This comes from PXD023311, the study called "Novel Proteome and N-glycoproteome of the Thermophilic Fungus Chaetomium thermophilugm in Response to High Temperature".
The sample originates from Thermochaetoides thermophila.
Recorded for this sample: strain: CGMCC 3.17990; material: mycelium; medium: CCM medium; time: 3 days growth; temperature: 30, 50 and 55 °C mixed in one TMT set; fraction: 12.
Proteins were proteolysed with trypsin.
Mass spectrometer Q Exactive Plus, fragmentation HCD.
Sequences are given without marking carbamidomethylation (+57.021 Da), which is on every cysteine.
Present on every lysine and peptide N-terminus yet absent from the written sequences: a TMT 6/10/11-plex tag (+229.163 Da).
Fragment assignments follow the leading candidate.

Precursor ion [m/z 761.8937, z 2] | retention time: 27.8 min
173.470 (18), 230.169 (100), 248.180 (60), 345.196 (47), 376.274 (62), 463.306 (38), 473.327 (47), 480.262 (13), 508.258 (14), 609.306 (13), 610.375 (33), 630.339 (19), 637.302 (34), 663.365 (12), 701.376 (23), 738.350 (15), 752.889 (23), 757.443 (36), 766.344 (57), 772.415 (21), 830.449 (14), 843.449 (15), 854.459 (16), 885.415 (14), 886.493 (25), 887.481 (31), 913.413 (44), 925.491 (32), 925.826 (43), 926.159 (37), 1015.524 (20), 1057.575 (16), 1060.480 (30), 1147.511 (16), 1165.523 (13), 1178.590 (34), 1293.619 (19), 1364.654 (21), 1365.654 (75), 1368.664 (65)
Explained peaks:
mz,ion
376.274,y1
463.306,y2
610.375,y3
757.443,y4
886.493,y5
1015.524,y6
1178.590,y7
345.196,b1
508.258,b2
637.302,b3
766.344,b4
913.413,b5
1060.480,b6
1147.511,b7
480.262,a2
609.306,a3
738.350,a4
885.415,a5
752.889,prec-18^2+
230.169,cleaved tag
ID: DYEEFFSK
Estimated confidence: 0.99
Alternatives: -
Formula: C66[13C]8H105N11[15N]2O21
Theoretical neutral mass: 1521.7757 Da
Precursor error: -1.9 ppm
Explained intensity: 53%
Bonds covered: 7 of 7
From protein: Phospholipase (CTHT_0038480, G0S8L2)
Position in protein: 776-783
Organism: Chaetomium thermophilum